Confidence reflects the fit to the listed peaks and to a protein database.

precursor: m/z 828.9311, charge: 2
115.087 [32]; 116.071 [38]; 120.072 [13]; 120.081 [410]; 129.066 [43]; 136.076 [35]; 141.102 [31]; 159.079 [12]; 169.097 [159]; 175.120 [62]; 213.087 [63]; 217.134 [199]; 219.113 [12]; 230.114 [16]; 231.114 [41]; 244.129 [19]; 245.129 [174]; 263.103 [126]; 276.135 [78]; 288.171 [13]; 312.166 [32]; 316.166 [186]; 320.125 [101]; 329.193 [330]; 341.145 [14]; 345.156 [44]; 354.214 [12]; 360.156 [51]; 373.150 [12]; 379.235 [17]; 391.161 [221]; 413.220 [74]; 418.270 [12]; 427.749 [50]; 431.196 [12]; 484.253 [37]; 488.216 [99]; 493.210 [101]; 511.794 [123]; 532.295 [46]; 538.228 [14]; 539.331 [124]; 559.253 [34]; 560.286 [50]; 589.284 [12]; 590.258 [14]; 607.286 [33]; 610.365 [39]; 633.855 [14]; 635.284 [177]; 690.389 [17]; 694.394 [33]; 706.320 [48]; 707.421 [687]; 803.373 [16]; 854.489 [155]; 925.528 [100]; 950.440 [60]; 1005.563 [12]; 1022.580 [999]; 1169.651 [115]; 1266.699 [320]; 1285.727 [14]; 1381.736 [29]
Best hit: AGFDPFPAFPAPIPGR
ID confidence: 99%
Calculated monoisotopic mass: 1655.8460 Da
Explained intensity: 90%
Backbone bonds with an ion: 12 of 15
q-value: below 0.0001
Observed mass: 1655.848 Da
Order not fixed by the main ion series: A1-G2, P12-I13, P14-G15
Interpreted peaks:
120.08: immonium F
129.07: b2
141.10: internal PA-CO
169.10: internal PA
175.12: y1
213.09: internal DP
217.13: internal PF-CO
219.11: internal AF
245.13: internal PF
263.10: internal FD
276.14: b3
312.17: y3-NH3
316.17: internal FPA
320.13: internal GFD
329.19: y3
360.16: internal FDP
373.15: b4-H2O
379.24: internal PAPI
391.16: b4
413.22: internal PFPA
427.75: y8(2+)
484.25: internal PAFPA
488.22: b5
511.79: y10(2+)
539.33: y5
560.29: internal PFPAF
607.29: a6
610.37: y6
633.86: y12(2+)
635.28: b6
690.39: y7-NH3
707.42: y7
803.37: b8
854.49: y8
925.53: y9
950.44: b9
1005.56: y10-NH3
1022.58: y10
1169.65: y11
1266.70: y12
1381.74: y13

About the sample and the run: In terms of species, the sample is from Paracoccus denitrificans PD1222. The digest was prepared with trypsin. Measured on Q Exactive.